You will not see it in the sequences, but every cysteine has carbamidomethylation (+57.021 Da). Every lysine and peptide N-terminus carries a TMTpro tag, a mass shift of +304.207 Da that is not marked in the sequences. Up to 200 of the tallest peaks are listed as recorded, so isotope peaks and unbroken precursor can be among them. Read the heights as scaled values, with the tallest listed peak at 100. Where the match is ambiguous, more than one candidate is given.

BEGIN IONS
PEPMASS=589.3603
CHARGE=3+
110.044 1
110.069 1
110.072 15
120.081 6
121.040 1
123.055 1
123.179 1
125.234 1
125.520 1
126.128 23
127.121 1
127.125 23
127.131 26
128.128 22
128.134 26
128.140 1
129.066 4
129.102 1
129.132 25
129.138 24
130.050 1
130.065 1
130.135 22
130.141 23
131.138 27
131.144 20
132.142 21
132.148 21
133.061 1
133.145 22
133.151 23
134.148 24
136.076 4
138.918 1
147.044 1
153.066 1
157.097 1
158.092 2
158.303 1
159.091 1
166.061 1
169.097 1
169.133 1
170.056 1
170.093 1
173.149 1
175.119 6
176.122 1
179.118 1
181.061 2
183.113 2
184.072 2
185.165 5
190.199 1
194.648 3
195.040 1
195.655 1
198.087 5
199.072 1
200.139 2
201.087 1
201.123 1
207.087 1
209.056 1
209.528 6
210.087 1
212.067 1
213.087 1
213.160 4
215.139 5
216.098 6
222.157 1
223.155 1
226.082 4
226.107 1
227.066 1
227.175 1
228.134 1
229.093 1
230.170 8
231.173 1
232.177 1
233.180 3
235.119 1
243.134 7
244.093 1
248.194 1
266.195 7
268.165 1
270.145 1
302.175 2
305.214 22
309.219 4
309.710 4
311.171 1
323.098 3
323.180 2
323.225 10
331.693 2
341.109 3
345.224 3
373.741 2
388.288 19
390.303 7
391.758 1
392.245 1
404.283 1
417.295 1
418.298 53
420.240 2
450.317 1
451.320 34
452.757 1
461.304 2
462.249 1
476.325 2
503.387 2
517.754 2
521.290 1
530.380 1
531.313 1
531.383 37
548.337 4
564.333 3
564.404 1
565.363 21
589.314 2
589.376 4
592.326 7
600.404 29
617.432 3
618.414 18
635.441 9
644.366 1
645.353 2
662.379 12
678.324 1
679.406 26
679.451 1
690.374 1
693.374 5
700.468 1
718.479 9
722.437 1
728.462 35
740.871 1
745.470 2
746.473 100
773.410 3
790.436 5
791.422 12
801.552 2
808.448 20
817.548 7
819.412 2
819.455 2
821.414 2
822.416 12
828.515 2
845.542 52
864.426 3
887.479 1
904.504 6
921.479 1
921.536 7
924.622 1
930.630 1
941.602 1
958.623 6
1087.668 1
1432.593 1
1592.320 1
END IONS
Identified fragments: 746.473 is b(4), 418.298 is b(1), 845.542 is b(5), 531.383 is b(2), 728.462 is b(4)-H2O, 451.320 is y(1), 600.404 is b(3)-H2O, 131.138 is reporter ion, 679.406 is y(3), 127.131 is reporter ion, 128.134 is reporter ion, 129.132 is reporter ion, 129.138 is reporter ion, 134.148 is reporter ion, 130.141 is reporter ion, 126.128 is reporter ion, 133.151 is reporter ion, 127.125 is reporter ion, 305.214 is cleaved tag, 130.135 is reporter ion, 133.145 is reporter ion, 128.128 is reporter ion, 132.148 is reporter ion, 565.363 is y(2), 132.142 is reporter ion, 131.144 is reporter ion, 808.448 is y(4), 618.414 is b(3), 791.422 is y(4)-NH3, 662.379 is y(3)-NH3, 718.479 is a(4), 390.303 is a(1), 921.536 is y(5), 243.134 is internal LE, 817.548 is a(5), 904.504 is y(5)-NH3, 216.098 is internal SQ, 958.623 is b(6), 790.436 is y(4)-H2O, 185.165 is internal VL-CO, 215.139 is internal LE-CO, 198.087 is internal SQ-H2O, 548.337 is y(2)-NH3, 226.082 is internal EN-H2O, 213.160 is internal VL, 183.113 is internal IS-H2O, 503.387 is a(2), 828.515 is b(5)-NH3, 200.139 is internal QV-CO, 331.693 is y(3)-NH3++, 1087.668 is b(7), 244.093 is internal EN, 229.093 is internal NN, 127.121 is reporter ion, 452.757 is y(5)-NH3++, 201.123 is internal IS, 228.134 is internal QV, 930.630 is a(6), 941.602 is b(6)-NH3, 128.140 is reporter ion
Possible peptides:
* IISQVLENNK (prob. 0.99)
Modifications: only the fixed ones | Error: -0.2 ppm | Intensity explained: 79% | Cleavages seen: 9 of 9 | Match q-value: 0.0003 | Neutral mass: 1765.059 Da | Order not fixed by the main ion series: none

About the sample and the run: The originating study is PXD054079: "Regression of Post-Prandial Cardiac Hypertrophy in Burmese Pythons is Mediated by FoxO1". The sample originates from Python bivittatus. The enzyme used for digestion was trypsin. Instrument for these spectra: Q Exactive HF-X. The software merged each recognised isotope cluster into one peak at charge 1.